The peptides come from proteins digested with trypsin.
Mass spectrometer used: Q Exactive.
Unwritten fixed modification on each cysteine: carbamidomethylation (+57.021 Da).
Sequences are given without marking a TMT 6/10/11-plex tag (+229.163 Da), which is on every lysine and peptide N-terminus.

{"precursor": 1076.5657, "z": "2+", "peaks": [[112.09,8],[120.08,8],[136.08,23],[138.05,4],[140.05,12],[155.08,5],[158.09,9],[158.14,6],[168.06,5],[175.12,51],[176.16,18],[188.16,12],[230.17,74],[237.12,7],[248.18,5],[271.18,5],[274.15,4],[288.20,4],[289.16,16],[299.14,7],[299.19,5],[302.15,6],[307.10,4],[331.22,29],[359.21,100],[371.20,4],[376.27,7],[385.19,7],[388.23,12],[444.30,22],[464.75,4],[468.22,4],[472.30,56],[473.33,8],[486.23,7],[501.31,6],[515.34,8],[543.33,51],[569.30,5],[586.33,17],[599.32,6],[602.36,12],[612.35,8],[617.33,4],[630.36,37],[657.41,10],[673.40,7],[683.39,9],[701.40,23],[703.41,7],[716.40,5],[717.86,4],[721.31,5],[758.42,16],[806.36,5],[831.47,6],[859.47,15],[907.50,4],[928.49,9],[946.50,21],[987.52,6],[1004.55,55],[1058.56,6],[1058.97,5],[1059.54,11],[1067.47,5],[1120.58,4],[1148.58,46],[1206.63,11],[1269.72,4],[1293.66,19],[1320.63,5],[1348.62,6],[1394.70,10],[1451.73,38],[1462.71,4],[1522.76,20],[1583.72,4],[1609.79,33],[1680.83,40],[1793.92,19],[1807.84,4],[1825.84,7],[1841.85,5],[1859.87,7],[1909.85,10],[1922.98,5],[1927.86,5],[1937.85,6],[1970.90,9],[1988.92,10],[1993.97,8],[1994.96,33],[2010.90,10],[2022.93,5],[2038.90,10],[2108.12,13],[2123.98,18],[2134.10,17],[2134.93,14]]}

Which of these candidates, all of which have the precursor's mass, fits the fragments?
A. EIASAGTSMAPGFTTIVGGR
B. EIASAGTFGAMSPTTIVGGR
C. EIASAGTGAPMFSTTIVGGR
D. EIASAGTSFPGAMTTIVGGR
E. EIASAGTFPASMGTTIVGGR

EIASAGTSMAPGFTTIVGGR, option A.

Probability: 99%
Peaks accounted for:
* 112.09 = Imm-R-NH3
* 120.08 = Imm-F
* 155.08 = int PG
* 158.09 = y1-NH3
* 175.12 = y1
* 230.17 = intact tag
* 289.16 = y3
* 302.15 = int PGF
* 331.22 = a1
* 359.21 = b1
* 371.20 = y4-NH3
* 388.23 = y4
* 444.30 = a2
* 472.30 = b2
* 501.31 = y5
* 515.34 = a3
* 543.33 = b3
* 602.36 = y6
* 612.35 = b4-H2O
* 617.33 = int PGFTTI
* 630.36 = b4
* 673.40 = a5
* 683.39 = b5-H2O
* 701.40 = b5
* 703.41 = y7
* 758.42 = b6
* 831.47 = a7
* 859.47 = b7
* 907.50 = y9
* 928.49 = b8-H2O
* 946.50 = b8
* 987.52 = y10-NH3
* 1004.55 = y10
* 1058.56 = y11-NH3
* 1059.54 = b9-H2O
* 1120.58 = a10
* 1148.58 = b10
* 1206.63 = y12
* 1293.66 = y13
* 1394.70 = y14
* 1451.73 = y15
* 1522.76 = y16
* 1609.79 = y17
* 1680.83 = y18
* 1793.92 = y19